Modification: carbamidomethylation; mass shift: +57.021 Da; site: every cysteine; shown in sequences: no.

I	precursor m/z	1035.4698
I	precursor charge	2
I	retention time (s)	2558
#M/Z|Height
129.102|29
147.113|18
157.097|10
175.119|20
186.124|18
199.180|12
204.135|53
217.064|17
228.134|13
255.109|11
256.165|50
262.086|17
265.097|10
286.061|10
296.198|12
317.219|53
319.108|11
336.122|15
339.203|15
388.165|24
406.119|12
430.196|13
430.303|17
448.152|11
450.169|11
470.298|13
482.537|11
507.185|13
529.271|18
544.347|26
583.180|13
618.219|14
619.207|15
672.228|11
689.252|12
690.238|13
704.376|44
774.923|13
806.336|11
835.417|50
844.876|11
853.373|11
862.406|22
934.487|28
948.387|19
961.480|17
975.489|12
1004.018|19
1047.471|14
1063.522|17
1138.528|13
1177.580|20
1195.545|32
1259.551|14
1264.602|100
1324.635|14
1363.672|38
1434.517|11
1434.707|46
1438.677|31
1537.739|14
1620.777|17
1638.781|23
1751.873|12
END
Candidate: TSM(+15.99)NGEAVSNEVMCNILGK
Posterior probability: 99%
Modified residues: oxidation on M3
Molecular formula: C82H140N24O32S3
Intensity explained: 59%
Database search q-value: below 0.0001
Order taken from the database: T1-M3
Marked peaks:
ion	m/z
y1 +K	147.113
y2 +G	204.135
y3 +L	317.219
y4 +I	430.303
y5 +N	544.347
y6 +C	704.376
y7 +M	835.417
y8 +V	934.487
y9 +E	1063.522
y10 +N	1177.580
y11 +S	1264.602
y12 +V	1363.672
y13 +A	1434.707
y15 +GE	1620.777
b3 +TSM(+15.99)	336.122
b4 +N	450.169
b5 +G	507.185
b8 +EAV	806.336
y1-H2O	129.102
y2-H2O	186.124
b6-H2O	618.219
b6-NH3	619.207
b7-H2O	689.252
b7-NH3	690.238
int. NI	228.134
int. M(+15.99)N	262.086
int. M(+15.99)NG	319.108
int. CNI	388.165
int. MCN	406.119
int. VSNE	430.196
int. M(+15.99)NGE	448.152

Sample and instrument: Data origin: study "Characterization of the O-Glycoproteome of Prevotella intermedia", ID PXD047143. organism=Prevotella intermedia ATCC 25611 = DSM 20706. Sample conditions: strain: ATCC 25611. Digested with trypsin. The mass spectrometer was Orbitrap Fusion Lumos.